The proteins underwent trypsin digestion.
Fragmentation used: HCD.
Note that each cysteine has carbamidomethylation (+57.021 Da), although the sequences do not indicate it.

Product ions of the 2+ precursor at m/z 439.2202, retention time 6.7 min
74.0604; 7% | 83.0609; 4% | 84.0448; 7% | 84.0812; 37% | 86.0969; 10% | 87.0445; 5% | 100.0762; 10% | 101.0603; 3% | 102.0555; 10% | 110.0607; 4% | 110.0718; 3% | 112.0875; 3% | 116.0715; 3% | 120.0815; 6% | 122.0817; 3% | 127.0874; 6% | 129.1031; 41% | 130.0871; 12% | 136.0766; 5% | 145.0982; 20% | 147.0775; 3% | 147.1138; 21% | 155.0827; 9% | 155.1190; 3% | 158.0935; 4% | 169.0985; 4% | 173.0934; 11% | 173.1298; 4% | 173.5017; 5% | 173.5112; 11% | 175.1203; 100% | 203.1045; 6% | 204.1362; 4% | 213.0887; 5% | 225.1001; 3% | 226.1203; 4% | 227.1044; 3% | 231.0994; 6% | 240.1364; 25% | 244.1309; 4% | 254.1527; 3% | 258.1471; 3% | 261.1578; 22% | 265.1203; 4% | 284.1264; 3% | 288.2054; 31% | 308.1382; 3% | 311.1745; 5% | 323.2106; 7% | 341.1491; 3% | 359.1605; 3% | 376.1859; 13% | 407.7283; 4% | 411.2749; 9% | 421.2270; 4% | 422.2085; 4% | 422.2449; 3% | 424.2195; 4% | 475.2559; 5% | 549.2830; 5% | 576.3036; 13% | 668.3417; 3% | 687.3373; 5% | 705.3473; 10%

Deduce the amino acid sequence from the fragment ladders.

The precursor is at m/z 439.2202, its charge is 2+, and its neutral mass is 876.426 Da.

y series, C-terminal residue first, counted from water plus a proton (19.018):
y1 147.1138: +128.0960 = K
y2 261.1578: +114.0440 = N
y3 376.1859: +115.0281 = D
y4 475.2559: +99.0700 = V
y5 576.3036: +101.0477 = T
y6 705.3473: +129.0437 = E
Subtracting the last y ion from MH+: 172.09 = tentatively A + T, order unknown

Combined: <gap 172.09>ETVDNK. These steps give only the mass of each gap.

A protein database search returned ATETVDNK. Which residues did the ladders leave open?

The gap of 172.09 is AT, calculated 172.085.
Total: 876.419 Da calculated, 876.426 Da from the precursor.

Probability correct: 0.99
Ion assignments:
74.0604 T immonium
84.0448 E-H2O immonium
84.0812 K-NH3 immonium
102.0555 E immonium
129.1031 y1-H2O
130.0871 y1-NH3
145.0982 a2
147.1138 y1
155.0827 b2-H2O
173.0934 b2
244.1309 y2-NH3
261.1578 y2
284.1264 b3-H2O
359.1605 y3-NH3
376.1859 y3
475.2559 y4
576.3036 y5
687.3373 y6-H2O
705.3473 y6